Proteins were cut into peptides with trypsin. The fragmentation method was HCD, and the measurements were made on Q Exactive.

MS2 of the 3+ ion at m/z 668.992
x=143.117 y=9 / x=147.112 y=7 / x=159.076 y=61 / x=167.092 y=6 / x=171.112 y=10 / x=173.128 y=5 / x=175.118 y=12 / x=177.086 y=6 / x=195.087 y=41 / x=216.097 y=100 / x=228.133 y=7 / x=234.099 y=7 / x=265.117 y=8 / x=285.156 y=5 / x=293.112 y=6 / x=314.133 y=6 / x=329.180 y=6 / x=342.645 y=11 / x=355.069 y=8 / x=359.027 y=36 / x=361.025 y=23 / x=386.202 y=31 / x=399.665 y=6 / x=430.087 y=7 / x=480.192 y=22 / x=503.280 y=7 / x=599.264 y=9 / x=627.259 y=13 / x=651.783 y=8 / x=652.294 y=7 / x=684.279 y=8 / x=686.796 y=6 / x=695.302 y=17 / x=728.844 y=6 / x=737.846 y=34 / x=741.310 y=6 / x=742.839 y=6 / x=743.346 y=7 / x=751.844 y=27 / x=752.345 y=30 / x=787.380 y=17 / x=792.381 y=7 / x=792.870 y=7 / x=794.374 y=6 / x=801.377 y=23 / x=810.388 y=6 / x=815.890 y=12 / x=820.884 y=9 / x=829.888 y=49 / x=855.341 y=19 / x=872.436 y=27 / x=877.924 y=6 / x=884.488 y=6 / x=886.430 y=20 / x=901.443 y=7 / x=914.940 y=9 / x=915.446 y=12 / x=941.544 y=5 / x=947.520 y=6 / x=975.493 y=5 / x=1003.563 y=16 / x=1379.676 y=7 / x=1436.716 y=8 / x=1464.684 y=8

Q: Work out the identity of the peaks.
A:
m/z 177.09: y2
m/z 503.28: y6
m/z 195.09: b2
m/z 480.19: b7
m/z 627.26: b8
m/z 314.13: b8²⁺
m/z 684.28: b9
m/z 342.65: b9²⁺
m/z 399.67: b11²⁺
m/z 855.34: b12
m/z 651.78: b16²⁺
m/z 695.30: b17²⁺
m/z 751.84: b18²⁺
m/z 801.38: b19²⁺
m/z 829.89: b20²⁺
m/z 886.43: b21²⁺
m/z 914.94: b22²⁺
m/z 159.08: y2-H2O
m/z 216.10: y3-H2O
m/z 329.18: y4-H2O
m/z 386.20: y5-H2O
m/z 234.10: b3-H2O
m/z 742.84: b18-H2O²⁺
m/z 792.87: b19-NH3²⁺
m/z 820.88: b20-H2O²⁺
m/z 877.92: b21-NH3²⁺
m/z 167.09: a2
m/z 599.26: a8
m/z 143.12: int(GL-CO)
m/z 171.11: int(GL)
m/z 228.13: int(GLG)
m/z 285.16: int(GLGG)
m/z 743.35: b18-H2O²⁺ 13C
m/z 752.35: b18²⁺ 13C
m/z 915.45: b22²⁺ 13C

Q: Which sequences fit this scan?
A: HGGGGGGFGGGGFGSRSLVGLGGT
Match probability: 99%

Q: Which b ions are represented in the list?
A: b2, b7, b8, b9, b11, b12, b16, b17, b18, b19, b20, b21 and b22.

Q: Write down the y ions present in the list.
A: y2 and y6.